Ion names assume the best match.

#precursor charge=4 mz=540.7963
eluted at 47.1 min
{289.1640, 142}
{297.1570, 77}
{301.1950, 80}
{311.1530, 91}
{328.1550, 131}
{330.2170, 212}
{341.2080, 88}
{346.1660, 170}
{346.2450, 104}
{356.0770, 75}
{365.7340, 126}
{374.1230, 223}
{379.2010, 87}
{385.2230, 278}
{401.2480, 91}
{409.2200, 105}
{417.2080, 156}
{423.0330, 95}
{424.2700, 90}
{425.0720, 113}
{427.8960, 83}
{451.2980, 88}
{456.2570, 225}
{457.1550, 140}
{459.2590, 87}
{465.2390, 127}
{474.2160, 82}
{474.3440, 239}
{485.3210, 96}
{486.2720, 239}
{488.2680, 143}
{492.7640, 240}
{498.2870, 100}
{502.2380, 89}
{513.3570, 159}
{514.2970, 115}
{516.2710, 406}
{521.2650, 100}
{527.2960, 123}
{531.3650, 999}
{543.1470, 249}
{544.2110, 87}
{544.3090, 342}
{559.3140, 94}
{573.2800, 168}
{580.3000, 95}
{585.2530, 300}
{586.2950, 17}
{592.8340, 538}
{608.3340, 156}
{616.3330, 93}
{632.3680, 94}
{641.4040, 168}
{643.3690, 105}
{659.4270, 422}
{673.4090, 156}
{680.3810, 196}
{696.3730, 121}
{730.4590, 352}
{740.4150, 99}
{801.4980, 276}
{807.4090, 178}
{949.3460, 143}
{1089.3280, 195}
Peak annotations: 346.2450 [y3 +AKK], 474.3440 [y4 +K], 531.3650 [y5 +G], 659.4270 [y6 +Q], 330.2170 [y6^2], 730.4590 [y7 +A], 365.7340 [y7^2], 801.4980 [y8 +A], 401.2480 [y8^2], 616.3330 [y12^2], 374.1230 [b3 +DEE], 465.2390 [b8^2], 457.1550 [b4-18], 385.2230 [internal-AQGK], 485.3210 [internal-TVRK], 486.2720 [internal-ETVR]
Peptide: DEETVRKAMEAVAAQGKAKK
Confidence: highly likely
Lower-ranked matches: none
Modified residues: none
Molecular formula: C90H158N28O31S
Calculated mass: 2159.1369 Da
Precursor error: +8.9 ppm
Bond coverage: 8 of 19
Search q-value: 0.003
Taxon: Camelus dromedarius
Order taken from the database: D1-E3, T4-A8, M9-V12, A18-K20

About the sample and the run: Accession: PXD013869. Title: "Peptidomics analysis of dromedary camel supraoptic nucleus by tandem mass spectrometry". The material is from Camelus dromedarius. Seasonal peptidomics of the dromedary camel supraoptic nucleus, part of a study linking hypothalamo-neurohypophyseal system adaptation to summer dehydration. Tissue extracts from summer (n=3) and winter (n=4) animals were pooled by season, fractionated by HPLC, and peptide-containing fractions were characterized by LC-MS/MS for qualitative comparison. Measurement was carried out with no protease digestion. Spectra from impact HD.